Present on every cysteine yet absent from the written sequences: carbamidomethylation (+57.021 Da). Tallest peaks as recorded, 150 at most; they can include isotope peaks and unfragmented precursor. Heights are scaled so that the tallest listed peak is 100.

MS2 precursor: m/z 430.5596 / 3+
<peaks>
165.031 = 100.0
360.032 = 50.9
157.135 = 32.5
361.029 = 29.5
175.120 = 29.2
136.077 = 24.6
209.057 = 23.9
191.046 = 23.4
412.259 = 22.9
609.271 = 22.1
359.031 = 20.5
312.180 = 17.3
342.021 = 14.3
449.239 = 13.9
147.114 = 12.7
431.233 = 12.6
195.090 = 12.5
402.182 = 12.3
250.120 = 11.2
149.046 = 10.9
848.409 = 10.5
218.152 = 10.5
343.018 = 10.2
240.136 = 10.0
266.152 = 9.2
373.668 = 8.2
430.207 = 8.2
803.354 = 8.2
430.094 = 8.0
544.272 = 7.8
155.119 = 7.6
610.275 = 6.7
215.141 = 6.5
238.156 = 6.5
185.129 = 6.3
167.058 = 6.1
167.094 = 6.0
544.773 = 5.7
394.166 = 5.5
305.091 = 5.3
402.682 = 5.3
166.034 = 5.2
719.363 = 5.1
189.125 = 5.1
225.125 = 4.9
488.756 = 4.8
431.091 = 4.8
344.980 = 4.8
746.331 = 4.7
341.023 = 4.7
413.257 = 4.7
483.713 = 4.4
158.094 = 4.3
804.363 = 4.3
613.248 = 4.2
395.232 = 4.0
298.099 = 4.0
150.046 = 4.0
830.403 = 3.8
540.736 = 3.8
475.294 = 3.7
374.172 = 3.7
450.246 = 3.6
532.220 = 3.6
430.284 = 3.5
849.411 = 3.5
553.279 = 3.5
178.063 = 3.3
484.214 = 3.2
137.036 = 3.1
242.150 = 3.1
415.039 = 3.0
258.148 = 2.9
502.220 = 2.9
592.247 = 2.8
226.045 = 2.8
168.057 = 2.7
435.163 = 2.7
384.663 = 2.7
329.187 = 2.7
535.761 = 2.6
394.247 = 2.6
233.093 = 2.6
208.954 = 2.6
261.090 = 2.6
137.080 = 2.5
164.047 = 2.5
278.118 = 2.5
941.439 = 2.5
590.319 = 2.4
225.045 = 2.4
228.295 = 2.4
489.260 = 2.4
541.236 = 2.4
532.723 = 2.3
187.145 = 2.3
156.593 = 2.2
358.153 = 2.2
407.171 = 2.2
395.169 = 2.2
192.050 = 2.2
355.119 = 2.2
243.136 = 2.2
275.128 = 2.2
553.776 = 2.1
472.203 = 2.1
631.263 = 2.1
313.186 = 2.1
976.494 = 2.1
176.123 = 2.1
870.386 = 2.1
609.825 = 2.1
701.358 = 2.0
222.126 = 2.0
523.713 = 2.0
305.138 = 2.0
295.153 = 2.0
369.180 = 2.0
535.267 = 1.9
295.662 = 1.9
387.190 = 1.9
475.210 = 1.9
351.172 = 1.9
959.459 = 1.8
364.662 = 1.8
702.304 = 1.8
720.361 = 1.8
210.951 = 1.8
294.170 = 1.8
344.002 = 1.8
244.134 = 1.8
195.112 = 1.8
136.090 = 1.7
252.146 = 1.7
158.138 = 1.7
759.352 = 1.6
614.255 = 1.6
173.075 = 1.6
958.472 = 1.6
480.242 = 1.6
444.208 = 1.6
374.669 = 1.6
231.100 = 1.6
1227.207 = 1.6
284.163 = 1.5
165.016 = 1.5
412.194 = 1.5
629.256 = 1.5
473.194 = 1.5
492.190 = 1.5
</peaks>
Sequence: ALEKEEDKEAK [probable, 90%]
Calculated monoisotopic mass: 1288.6511 Da; Mass error: +4.6 ppm; Cleavages seen: 9 of 10; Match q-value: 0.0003; Order not shown by the fragments: K8-E9
Peaks accounted for:
147.114 y1
218.152 y2
475.294 y4
590.319 y5
295.662 y5^2
719.363 y6
848.409 y7
976.494 y8
488.756 y8^2
553.279 y9^2
609.825 y10^2
185.129 b2
329.187 y3-H2O
701.358 y6-H2O
830.403 y7-H2O
959.459 y8-NH3
480.242 y8-NH3^2
544.272 y9-H2O^2
157.135 a2
158.138 a2 iso1
489.260 y8^2 iso1
544.773 y9-H2O^2 iso1
553.776 y9^2 iso1
720.361 y6 iso1
849.411 y7 iso1

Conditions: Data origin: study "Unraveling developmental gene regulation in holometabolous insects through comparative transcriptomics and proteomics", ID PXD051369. Species of origin: Bombyx mori. Recorded for this sample: material: whole animal; time: egg, freshly laid (white); stage: egg. Cleavage enzyme: trypsin. For these measurements the instrument was Orbitrap Exploris 480 and fragmentation was done by HCD.